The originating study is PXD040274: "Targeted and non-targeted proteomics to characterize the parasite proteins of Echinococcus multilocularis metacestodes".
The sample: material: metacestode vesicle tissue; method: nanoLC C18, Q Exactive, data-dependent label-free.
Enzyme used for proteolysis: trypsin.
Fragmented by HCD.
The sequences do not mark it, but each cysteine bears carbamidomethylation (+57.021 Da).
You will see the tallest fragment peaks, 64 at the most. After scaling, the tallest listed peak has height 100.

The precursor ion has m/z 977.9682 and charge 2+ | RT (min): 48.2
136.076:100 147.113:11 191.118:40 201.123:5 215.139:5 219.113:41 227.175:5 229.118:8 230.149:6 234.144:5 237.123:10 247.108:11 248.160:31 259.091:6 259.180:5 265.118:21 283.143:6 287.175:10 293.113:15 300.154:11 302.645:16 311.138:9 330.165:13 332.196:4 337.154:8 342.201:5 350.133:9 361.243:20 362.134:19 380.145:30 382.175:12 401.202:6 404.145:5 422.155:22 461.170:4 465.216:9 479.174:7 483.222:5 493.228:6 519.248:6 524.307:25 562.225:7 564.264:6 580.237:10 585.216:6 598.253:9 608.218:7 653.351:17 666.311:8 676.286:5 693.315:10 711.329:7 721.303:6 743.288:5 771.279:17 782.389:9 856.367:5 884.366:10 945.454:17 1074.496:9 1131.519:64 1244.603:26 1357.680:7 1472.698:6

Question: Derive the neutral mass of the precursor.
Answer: 1953.922 Da, calculated as (m/z − 1.00728) × 2.

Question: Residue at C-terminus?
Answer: Lysine [K].

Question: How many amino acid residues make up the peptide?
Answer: 16 amino acid residues.

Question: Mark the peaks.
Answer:
m/z 136.076: imm. Y
m/z 1131.519: y9
m/z 219.113: b2
m/z 191.118: a2
m/z 248.160: y2
m/z 380.145: int. YTD
m/z 1244.603: y10
m/z 524.307: y4
m/z 422.155: int. EYE
m/z 265.118: int. YT
m/z 361.243: y3
m/z 362.134: int. YTD-H2O
m/z 945.454: y7
m/z 653.351: y5
m/z 293.113: int. EY
m/z 330.165: int. TDL
m/z 382.175: b3
m/z 247.108: int. YT-H2O
m/z 300.154: int. LGE
m/z 147.113: y1
m/z 580.237: b5-H2O
m/z 693.315: b6-H2O
m/z 237.123: int. YT-CO
m/z 1074.496: y8
m/z 465.216: b4-H2O
m/z 782.389: y6
m/z 311.138: int. FY
m/z 350.133: int. GEY
m/z 598.253: b5
m/z 229.118: int. DL
m/z 479.174: int. GEYE
m/z 1357.680: y11
m/z 711.329: b6
m/z 259.091: int. EE
m/z 283.143: int. FY-CO
m/z 1472.698: y12
m/z 585.216: int. YEEY
m/z 493.228: int. YTDL
m/z 230.149: y2-H2O
m/z 404.145: int. EYE-H2O
m/z 201.123: int. DL-CO
m/z 342.201: int. DLL
m/z 215.139: int. IT
m/z 483.222: b4
m/z 227.175: int. LL

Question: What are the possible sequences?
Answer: AFYTDLLGEYEEYITK (almost certain, 99%)

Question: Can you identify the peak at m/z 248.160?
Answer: The ion y2 gives the peak at m/z 248.160; it corresponds to the last 2 residues (TK), charge 1+.